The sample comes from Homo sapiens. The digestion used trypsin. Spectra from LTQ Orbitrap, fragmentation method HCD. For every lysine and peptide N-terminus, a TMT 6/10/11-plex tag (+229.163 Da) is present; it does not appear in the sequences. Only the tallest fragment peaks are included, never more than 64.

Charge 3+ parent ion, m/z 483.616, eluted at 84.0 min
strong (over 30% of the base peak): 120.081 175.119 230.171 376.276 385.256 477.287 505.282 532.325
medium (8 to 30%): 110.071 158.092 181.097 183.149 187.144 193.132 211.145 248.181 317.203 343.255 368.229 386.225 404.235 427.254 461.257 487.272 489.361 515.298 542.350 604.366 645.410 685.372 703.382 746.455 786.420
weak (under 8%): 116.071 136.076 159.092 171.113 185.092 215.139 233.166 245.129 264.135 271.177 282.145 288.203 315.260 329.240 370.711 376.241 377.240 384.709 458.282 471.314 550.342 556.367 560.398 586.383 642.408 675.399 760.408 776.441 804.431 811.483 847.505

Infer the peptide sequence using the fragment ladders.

The uncharged mass of the precursor at m/z 483.616 (3+) is 1447.826 Da.

y series, read from the C-terminus, starting from water plus a proton (19.018):
y1 175.119: +156.101 = R
y2 288.203: +113.084 = L/I
y3 385.256: +97.053 = P
y4 532.325: +147.069 = F
y5 645.410: +113.085 = L/I
y6 746.455: +101.045 = T
y7 847.505: +101.050 = T
The gap from the last y ion to the whole peptide (MH+) is 601.33, which corresponds to perhaps W + W, after taking off the terminal +229.16

b fragments, read from the N-terminus, starting with one proton (1.007):
b1 317.203: +316.196 = S with the terminal +229.16
b2 404.235: +87.032 = S
b3 505.282: +101.047 = T
b5 703.382: +198.100 = a gap that may be P + T (this step gives no order)
b6 804.431: +101.049 = T

Joining the ladders at b 505.282 and y 847.505: 97.05 = P

Peptide matched to the spectrum: SSTPTTIFPIR, computed mass 1447.824 Da. Caveat: nothing in these steps tells L from I.

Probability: 99%
Peak identities: y1 175.119 | y2 288.203 | y3 385.256 | y3^2 193.132 | y4 532.325 | y5 645.410 | y6 746.455 | y7 847.505 | b1 317.203 | b2 404.235 | b3 505.282 | b5 703.382 | b6 804.431 | y1-17 158.092 | y2-17 271.177 | y3-17 368.229 | y4-17 515.298 | b2-18 386.225 | b3-18 487.272 | b5-18 685.372 | b6-18 786.420 | a2 376.241 | a3 477.287 | a6 776.441 | internal PI-28 183.149 | internal TI-28 187.144 | internal PI 211.145 | internal TI 215.139 | internal FP 245.129 | F immonium 120.081 | whole tag 230.171